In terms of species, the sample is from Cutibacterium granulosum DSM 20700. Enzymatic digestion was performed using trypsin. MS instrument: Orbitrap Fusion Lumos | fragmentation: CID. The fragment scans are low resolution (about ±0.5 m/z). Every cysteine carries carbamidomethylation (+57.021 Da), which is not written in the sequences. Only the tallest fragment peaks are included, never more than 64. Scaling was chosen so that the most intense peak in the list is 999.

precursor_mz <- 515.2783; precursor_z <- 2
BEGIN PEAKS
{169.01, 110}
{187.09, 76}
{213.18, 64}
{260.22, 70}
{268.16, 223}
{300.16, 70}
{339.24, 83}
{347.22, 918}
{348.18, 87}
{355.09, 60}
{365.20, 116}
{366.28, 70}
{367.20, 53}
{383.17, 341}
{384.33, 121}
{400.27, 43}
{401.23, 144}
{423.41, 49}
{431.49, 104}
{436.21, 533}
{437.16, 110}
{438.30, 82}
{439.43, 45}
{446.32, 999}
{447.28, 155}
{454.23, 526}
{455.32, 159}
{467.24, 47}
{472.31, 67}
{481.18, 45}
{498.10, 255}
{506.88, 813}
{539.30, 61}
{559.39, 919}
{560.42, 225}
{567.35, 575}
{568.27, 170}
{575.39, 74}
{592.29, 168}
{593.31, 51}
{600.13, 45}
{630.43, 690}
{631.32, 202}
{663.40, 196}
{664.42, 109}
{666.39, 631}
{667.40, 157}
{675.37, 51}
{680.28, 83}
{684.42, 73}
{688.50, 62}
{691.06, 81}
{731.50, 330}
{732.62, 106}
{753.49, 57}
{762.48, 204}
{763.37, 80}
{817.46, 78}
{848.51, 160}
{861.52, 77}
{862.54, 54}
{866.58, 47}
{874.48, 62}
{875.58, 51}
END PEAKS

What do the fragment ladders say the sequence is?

Precursor (2+) at m/z 515.2783: neutral mass 1028.542 Da.

Take water plus a proton (19.018) as the start and read the y series from the C-terminus:
y2 213.18: +194.16 = tentatively G + H, or P + P, order unknown
y4 455.32: +242.14 = tentatively E + L/I, or K/Q + N, order unknown
y5 592.29: +136.97 = H
y6 663.40: +71.11 = A
y7 762.48: +99.08 = V
y8 861.52: +99.04 = V
Step from the last y ion to MH+: 168.03 = tentatively A + P, order unknown

The b series is read from the N-terminus and starts from a proton (1.007):
b2 169.01: +168.00 = tentatively A + P, order unknown
b3 268.16: +99.15 = V
b 575.39: +307.23 = tentatively C(+57.02) + F, or C(+57.02) + M(+15.99), order unknown
b 688.50: +113.11 = L/I
b 817.46: +128.96 = E
b 874.48: +57.02 = G
Delta mass, final b ion to full peptide (MH+ minus water): 137.06 = H

What the steps support is [168.00]VVAHLEGH; they leave the rest open. L is written for L/I.

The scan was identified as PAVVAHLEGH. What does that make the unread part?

The gap of 168.00 is PA, calculated 168.090.
Whole peptide: calculated 1028.540 Da, measured 1028.542.

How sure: 99%
Annotated peaks: b2 (169.01) | y2 (213.18) | b3 (268.16) | a4 (339.24) | y8^2+ (431.49) | y4 (455.32) | b6 (575.39) | y5 (592.29) | y5 isotope (593.31) | y6 (663.40) | y6 isotope (664.42) | b7 (688.50) | y7 (762.48) | y7 isotope (763.37) | b8 (817.46) | y8 (861.52) | y8 isotope (862.54) | b9 (874.48)